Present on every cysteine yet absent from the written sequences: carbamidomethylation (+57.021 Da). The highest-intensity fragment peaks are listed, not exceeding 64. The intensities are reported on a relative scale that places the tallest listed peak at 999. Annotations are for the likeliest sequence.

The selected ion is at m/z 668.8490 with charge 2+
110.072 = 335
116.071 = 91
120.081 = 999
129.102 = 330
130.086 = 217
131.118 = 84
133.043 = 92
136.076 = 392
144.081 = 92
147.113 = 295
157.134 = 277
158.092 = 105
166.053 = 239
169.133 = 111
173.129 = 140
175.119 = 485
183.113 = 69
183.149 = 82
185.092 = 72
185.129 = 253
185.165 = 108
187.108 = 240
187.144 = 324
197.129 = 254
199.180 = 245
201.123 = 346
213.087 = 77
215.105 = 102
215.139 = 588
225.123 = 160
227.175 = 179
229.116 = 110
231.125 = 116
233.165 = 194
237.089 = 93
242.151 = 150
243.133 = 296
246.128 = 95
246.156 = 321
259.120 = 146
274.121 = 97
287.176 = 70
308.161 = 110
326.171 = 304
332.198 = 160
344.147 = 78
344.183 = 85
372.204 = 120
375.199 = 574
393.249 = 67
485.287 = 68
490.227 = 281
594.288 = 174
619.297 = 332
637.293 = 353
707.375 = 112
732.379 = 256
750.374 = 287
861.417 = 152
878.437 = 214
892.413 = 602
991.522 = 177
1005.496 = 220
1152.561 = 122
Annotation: 175.119 [y1 +R] | 619.297 [y5] | 732.379 [y6 +L] | 892.413 [y7 +C] | 1005.496 [y8 +I] | 1152.561 [y9 +F] | 185.129 [b2 +AL] | 332.198 [b3 +F] | 158.092 [y1-NH3] | 157.134 [a2] | 120.081 [F immonium] | 133.043 [C(cam) immonium]
Likeliest peptide: ALFICLGNICR (0.99)
Chemical formula: C58H97N17O15S2
Monoisotopic mass: 1335.6791 Da
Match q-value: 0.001
Neutral mass: 1335.683 Da
Stretches of unproven order: A1-L2, G7-C10

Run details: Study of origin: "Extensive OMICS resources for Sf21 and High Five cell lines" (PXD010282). The study's record names Spodoptera frugiperda and Trichoplusia ni. Sample conditions: strain: Sf21; material: cells; extract: tryptic peptides, high pH reversed-phase prefractionated; method: MaxQuant Andromeda peak list, HCD FTMS. Digestion: trypsin. Fragment peaks have been charge-reduced to 1+ wherever their charge could be determined.